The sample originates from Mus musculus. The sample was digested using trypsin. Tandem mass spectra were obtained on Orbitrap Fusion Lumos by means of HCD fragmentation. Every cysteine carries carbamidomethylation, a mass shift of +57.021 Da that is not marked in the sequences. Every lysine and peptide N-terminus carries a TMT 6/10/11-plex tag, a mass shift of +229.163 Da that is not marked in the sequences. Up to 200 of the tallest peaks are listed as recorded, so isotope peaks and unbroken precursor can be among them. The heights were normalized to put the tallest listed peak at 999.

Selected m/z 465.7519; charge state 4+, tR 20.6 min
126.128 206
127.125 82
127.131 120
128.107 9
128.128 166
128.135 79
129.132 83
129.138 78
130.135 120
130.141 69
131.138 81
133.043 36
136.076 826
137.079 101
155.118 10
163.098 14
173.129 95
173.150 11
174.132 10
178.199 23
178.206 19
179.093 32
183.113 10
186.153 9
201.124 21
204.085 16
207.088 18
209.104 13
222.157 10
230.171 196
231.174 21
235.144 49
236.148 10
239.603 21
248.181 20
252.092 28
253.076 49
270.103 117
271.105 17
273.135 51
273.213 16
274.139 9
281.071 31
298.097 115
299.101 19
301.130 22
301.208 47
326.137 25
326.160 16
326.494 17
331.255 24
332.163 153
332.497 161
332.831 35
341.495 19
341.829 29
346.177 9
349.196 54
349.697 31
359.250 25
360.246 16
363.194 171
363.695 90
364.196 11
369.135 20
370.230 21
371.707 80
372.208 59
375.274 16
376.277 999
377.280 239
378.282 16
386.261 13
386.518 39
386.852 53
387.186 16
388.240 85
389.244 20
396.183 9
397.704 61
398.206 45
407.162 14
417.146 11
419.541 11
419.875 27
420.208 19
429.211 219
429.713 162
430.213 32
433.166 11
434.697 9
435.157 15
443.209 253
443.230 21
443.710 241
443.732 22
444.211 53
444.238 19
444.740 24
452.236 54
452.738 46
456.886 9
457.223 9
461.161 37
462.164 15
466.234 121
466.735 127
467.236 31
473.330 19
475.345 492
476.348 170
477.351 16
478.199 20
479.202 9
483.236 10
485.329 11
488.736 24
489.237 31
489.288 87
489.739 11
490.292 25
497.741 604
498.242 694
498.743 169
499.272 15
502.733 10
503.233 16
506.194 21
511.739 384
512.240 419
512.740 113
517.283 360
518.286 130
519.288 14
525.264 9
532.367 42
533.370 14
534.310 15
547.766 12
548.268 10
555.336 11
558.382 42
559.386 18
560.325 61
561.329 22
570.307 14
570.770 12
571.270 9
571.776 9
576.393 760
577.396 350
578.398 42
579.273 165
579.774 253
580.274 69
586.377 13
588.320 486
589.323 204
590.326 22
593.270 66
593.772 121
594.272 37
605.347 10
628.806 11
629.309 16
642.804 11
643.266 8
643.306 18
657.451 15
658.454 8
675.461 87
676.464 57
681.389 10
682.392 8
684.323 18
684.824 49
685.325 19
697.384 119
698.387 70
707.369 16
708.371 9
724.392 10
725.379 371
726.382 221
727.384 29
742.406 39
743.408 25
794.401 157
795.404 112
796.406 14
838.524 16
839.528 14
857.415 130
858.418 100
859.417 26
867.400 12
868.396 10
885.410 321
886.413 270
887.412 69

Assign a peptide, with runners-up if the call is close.
ASEAHCHYVTVK
Confidence: 0.99
Not ruled out: none

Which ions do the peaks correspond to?
126.128 tag reporter, 127.125 tag reporter, 127.131 tag reporter, 128.128 tag reporter, 128.135 tag reporter, 129.132 tag reporter, 129.138 tag reporter, 130.135 tag reporter, 130.141 tag reporter, 131.138 tag reporter, 133.043 immonium C(cam), 136.076 immonium Y, 137.079 immonium Y iso1, 173.129 internal VT-CO, 174.132 internal VT-CO iso1, 183.113 internal VT-H2O, 201.124 internal VT, 209.104 internal AH, 230.171 whole tag, 231.174 whole tag iso1, 270.103 internal HC-CO, 271.105 internal HC-CO iso1, 273.135 internal HY-CO, 273.213 a1, 274.139 internal HY-CO iso1, 298.097 internal HC, 299.101 internal HC iso1, 301.130 internal HY, 301.208 b1, 341.495 b7+++, 359.250 y1-NH3, 360.246 a2, 363.194 b5++, 363.695 b5++ iso1, 364.196 b5++ iso2, 369.135 internal AHC, 370.230 b2-H2O, 376.277 y1, 377.280 y1 iso1, 378.282 y1 iso2, 388.240 b2, 389.244 b2 iso1, 435.157 internal HCH, 443.209 b6++, 443.710 b6++ iso1, 444.211 b6++ iso2, 461.161 internal CHY, 462.164 internal CHY iso1, 475.345 y2, 476.348 y2 iso1, 477.351 y2 iso2, 489.288 a3, 490.292 a3 iso1, 499.272 b3-H2O, 502.733 b7-H2O++, 506.194 internal AHCH, 511.739 b7++, 512.240 b7++ iso1, 512.740 b7++ iso2, 517.283 b3, 518.286 b3 iso1, 519.288 b3 iso2, 558.382 y3-H2O, 559.386 y3-H2O iso1, 560.325 a4, 561.329 a4 iso1, 570.307 b4-H2O, 576.393 y3, 577.396 y3 iso1, 578.398 y3 iso2, 588.320 b4, 589.323 b4 iso1, 590.326 b4 iso2, 593.270 b8++, 642.804 b9++, 657.451 y4-H2O, 658.454 y4-H2O iso1, 675.461 y4, 676.464 y4 iso1, 684.323 b10-H2O++, 697.384 a5, 698.387 a5 iso1, 707.369 b5-H2O, 708.371 b5-H2O iso1, 725.379 b5, 726.382 b5 iso1, 727.384 b5 iso2, 838.524 y5, 839.528 y5 iso1, 857.415 a6, 858.418 a6 iso1, 859.417 a6 iso2, 867.400 b6-H2O, 868.396 b6-H2O iso1, 885.410 b6, 886.413 b6 iso1, 887.412 b6 iso2

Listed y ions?
y1, y2, y3, y4 and y5.

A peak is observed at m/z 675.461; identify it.
m/z 675.461 is identified as y4, representing the last 4 residues (VTVK), charge 1+.

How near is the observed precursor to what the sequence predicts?
The error is +1.0 ppm relative to the theoretical m/z of 465.7514.

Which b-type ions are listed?
b1, b2, b3, b4, b5, b6, b7, b8 and b9.